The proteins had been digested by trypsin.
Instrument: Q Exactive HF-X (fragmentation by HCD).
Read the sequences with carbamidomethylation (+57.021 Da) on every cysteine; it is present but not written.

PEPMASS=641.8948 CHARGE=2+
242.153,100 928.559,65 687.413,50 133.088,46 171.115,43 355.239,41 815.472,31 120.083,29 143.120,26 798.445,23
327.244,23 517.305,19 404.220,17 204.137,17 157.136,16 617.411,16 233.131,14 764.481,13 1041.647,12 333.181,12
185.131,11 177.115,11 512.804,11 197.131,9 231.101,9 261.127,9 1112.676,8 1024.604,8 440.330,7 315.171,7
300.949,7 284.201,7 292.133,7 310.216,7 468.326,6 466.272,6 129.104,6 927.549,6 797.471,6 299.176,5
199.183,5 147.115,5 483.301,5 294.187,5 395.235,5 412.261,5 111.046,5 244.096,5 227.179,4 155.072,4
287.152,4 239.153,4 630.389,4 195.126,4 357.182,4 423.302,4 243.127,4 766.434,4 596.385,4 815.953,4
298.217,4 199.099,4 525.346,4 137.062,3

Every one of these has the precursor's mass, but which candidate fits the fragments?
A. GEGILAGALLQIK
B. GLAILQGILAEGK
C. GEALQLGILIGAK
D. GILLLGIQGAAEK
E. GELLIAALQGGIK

Answer: B
Matching the b and y ions to the spectrum gives 3 for A, 16 for B, 1 for C, 4 for D and 1 for E.

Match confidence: 90%
Peaks accounted for: 129.10 = y1-H2O, 143.12 = a2, 147.12 = y1, 157.14 = LA-CO internal, 171.12 = b2, 185.13 = LA internal, 199.18 = IL-CO internal, 204.14 = y2, 227.18 = IL internal, 242.15 = b3, 284.20 = GIL internal, 298.22 = LAI internal, 299.18 = LQG internal, 315.17 = y3-H2O, 327.24 = a4, 333.18 = y3, 355.24 = b4, 404.22 = y4, 412.26 = ILQG internal, 440.33 = a5, 468.33 = b5, 517.31 = y5, 596.39 = b6, 630.39 = y6, 687.41 = y7, 798.45 = y8-NH3, 815.47 = y8, 928.56 = y9, 1041.65 = y10, 1112.68 = y11